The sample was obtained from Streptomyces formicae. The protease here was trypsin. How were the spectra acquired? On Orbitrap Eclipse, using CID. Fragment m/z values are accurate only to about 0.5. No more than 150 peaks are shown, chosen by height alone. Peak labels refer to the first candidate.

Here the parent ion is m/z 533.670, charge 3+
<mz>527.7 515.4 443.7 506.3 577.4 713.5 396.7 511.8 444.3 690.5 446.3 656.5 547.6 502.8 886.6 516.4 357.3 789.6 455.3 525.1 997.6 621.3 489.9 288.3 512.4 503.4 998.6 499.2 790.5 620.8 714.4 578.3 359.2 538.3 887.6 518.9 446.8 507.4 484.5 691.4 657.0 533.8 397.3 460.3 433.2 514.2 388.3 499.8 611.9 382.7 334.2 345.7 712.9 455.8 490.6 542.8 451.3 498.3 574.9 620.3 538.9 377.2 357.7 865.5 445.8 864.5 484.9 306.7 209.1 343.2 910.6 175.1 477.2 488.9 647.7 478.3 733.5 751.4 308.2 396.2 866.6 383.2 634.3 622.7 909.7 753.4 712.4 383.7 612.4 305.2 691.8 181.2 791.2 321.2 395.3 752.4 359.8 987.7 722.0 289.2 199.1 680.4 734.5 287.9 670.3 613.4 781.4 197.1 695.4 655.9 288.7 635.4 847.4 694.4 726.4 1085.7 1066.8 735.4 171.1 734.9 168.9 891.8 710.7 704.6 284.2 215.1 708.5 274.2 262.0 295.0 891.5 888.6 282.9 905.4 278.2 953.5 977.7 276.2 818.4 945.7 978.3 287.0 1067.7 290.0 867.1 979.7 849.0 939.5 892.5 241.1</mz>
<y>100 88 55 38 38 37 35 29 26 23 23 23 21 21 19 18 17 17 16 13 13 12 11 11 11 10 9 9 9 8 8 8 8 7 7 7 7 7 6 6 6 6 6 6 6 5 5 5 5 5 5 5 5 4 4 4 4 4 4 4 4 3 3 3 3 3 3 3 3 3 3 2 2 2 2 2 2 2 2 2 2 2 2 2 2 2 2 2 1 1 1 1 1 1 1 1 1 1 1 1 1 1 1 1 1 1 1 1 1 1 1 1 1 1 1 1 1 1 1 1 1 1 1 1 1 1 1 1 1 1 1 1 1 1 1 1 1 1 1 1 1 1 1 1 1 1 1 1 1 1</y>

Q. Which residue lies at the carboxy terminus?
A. It is arginine (R).

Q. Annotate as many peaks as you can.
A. 175.1 -> y1 +R; 288.3 -> y2 +I; 359.2 -> y3 +A; 506.3 -> y4 +F; 577.4 -> y5 +A; 690.5 -> y6 +L; 789.6 -> y7 +V; 886.6 -> y8 +P; 443.7 -> y8 2+; 515.4 -> b2 +(+304.21)-PL; 713.5 -> b4 +PT; 357.3 -> b4 2+; 455.3 -> b6 2+ +PV; 511.8 -> b7 2+ +L; 547.6 -> b8 2+ +A; 621.3 -> b9 2+ +F; 656.5 -> b10 2+ +A; 446.3 -> b6-H2O 2+; 502.8 -> b7-H2O 2+; 527.7 -> parent-H2O 3+; 507.4 -> y4 isotope; 516.4 -> b2 isotope; 578.3 -> y5 isotope; 691.4 -> y6 isotope; 714.4 -> b4 isotope; 790.5 -> y7 isotope; 887.6 -> y8 isotope

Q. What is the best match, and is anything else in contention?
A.
- (+304.21)-PLPTPVLAFAIR - secure, 99%